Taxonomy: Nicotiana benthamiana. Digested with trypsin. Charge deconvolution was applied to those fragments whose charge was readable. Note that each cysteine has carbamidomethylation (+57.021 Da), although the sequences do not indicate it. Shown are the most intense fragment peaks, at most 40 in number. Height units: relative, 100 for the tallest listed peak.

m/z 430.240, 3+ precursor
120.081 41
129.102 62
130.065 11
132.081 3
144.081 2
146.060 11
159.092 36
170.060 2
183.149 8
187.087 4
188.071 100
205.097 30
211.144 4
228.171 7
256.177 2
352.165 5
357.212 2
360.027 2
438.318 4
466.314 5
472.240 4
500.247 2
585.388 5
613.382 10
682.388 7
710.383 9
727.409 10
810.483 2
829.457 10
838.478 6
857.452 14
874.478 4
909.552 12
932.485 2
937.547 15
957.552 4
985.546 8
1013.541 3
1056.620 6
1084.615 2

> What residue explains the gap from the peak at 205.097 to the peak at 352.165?
Gap 147.068: phenylalanine (F), residue mass 147.068.

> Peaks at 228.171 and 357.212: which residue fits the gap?
gap=129.041; residue=glutamate (E); residue mass=129.043

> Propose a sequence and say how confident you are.
  VKEDVRPIFW (confidence 0.99)

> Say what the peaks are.
205.097: y1, 352.165: y2, 228.171: b2, 357.212: b3, 472.240: b4, 727.409: b6, 937.547: b8, 1084.615: b9, 187.087: y1-H2O, 211.144: b2-NH3, 710.383: b6-NH3, 909.552: a8, 1056.620: a9, 466.314: internal-VRPI, 500.247: internal-EDVR, 120.081: imm. F, 159.092: imm. W

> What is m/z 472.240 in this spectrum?
m/z 472.240, ion b4, the first 4 residues (VKED), charge 1+.

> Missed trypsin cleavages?
1 found, after K2.

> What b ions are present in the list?
b2, b3, b4, b6, b8 and b9.